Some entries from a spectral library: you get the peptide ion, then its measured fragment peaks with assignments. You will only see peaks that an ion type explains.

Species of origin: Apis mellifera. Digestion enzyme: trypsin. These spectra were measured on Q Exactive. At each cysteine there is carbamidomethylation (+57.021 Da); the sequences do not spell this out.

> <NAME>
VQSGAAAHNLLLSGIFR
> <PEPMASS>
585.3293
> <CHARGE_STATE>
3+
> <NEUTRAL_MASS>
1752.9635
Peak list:
	m/z 110.07: 57 immonium H
	m/z 120.08: 92 immonium F
	m/z 158.09: 7 y1-NH3
	m/z 175.12: 45 y1
	m/z 200.14: 9 a2
	m/z 211.11: 24 b2-NH3
	m/z 216.10: 17 int(SGA)
	m/z 228.13: 35 b2
	m/z 287.13: 8 int(SGAA)
	m/z 305.16: 5 y2-NH3
	m/z 322.19: 6 y2
	m/z 492.29: 8 y4
	m/z 579.33: 45 y5
	m/z 692.41: 61 y6
	m/z 805.50: 48 y7
	m/z 918.58: 58 y8
	m/z 1032.62: 100 y9
	m/z 1169.67: 70 y10
	m/z 1526.84: 16 y15
$$$$
Chance of being right: 0.99

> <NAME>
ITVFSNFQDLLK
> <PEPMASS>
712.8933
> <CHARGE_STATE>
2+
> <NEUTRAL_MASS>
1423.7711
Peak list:
	m/z 120.08: 75 immonium F
	m/z 129.10: 39 y1-H2O
	m/z 147.11: 46 y1
	m/z 187.14: 56 a2
	m/z 197.13: 95 b2-H2O
	m/z 215.14: 46 b2
	m/z 296.20: 46 b3-H2O
	m/z 430.24: 61 y7-H2O 2+
	m/z 488.31: 20 y4
	m/z 763.43: 18 y6
	m/z 877.48: 18 y7
	m/z 964.51: 100 y8
	m/z 1111.57: 68 y9
$$$$
Chance of being right: 0.99

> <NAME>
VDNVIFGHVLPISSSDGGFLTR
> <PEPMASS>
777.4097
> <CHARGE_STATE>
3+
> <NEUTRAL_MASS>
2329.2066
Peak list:
	m/z 110.07: 20 immonium H
	m/z 120.08: 50 immonium F
	m/z 175.12: 18 y1
	m/z 215.10: 10 b2
	m/z 230.08: 11 int(DGG)
	m/z 298.18: 5 int(PIS)
	m/z 327.20: 6 int(NVI)
	m/z 329.14: 33 b3
	m/z 342.15: 12 int(FGH)
	m/z 371.24: 6 y3-H2O
	m/z 389.25: 4 y3
	m/z 400.22: 6 a4
	m/z 428.21: 10 b4
	m/z 441.22: 15 int(FGHV)
	m/z 593.33: 4 y5
	m/z 650.36: 90 y6
	m/z 765.39: 34 y7
	m/z 852.41: 23 y8
	m/z 865.42: 5 b8-NH3
	m/z 882.45: 26 b8
	m/z 939.45: 49 y9
	m/z 981.52: 26 b9
	m/z 1026.48: 75 y10
	m/z 1094.60: 32 b10
	m/z 1139.57: 5 y11
	m/z 1219.58: 4 y12-NH3
	m/z 1236.62: 100 y12
	m/z 1349.70: 29 y13
	m/z 1448.76: 6 y14
$$$$
Chance of being right: 0.99